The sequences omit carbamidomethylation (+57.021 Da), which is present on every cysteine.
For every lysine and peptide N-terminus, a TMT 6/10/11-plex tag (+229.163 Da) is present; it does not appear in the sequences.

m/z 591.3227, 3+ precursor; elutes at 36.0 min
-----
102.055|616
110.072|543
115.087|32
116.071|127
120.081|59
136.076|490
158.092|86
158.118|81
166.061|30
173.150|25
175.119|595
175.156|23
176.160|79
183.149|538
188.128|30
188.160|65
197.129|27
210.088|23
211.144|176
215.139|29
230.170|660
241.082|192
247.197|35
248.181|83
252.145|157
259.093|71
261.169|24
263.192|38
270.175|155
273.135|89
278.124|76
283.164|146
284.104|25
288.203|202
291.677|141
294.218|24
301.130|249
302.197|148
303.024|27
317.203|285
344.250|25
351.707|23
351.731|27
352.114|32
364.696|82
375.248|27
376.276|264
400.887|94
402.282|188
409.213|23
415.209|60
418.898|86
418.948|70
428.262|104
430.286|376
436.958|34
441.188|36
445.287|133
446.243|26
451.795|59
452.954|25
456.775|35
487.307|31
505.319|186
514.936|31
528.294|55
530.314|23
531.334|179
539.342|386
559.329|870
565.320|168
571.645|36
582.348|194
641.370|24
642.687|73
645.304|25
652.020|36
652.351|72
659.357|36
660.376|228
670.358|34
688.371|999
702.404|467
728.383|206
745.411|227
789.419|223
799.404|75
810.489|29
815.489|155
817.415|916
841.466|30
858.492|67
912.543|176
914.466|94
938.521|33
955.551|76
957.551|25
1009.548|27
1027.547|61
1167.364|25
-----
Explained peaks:
ion	m/z
y1	175.119
y2	288.203
y3	445.287
y4	582.348
y4^2+	291.677
y5	745.411
y6	858.492
y7	955.551
y11^2+	728.383
b1	317.203
b2	430.286
b3	559.329
b4	688.371
b5	817.415
b6	914.466
b7	1027.547
y1-17	158.092
y3-17	428.262
y4-17	565.320
y4-17^2+	283.164
y5-17^2+	364.696
y6-17	841.466
y7-17	938.521
b4-18	670.358
b5-18	799.404
b7-18	1009.548
a3	531.334
a4	660.376
a5	789.419
internal PI-28	183.149
internal PI	211.144
internal EE-18	241.082
internal EE	259.093
internal YH-28	273.135
internal YH	301.130
imm E	102.055
imm H	110.072
imm Y	136.076
cleaved tag	230.170
Candidate: SLEEEPIYHR(+0.98)LR
Match probability: 0.90
Precursor error: -0.3 ppm
Bonds covered: 11 of 11
Neutral mass: 1770.946 Da

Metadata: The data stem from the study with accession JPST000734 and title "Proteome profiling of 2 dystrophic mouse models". Species of origin: Mus musculus. Experimental condition: strain: C57BL/6 background; material: tibialis anterior muscle; health: mixed: healthy and Duchenne muscular dystrophy models; multiplexed genotypes: wild type, mdx, mdx52 (3 mice each); fraction: IEF fraction 69. The digestion used trypsin. MS2 spectra: HCD, acquired on Q Exactive.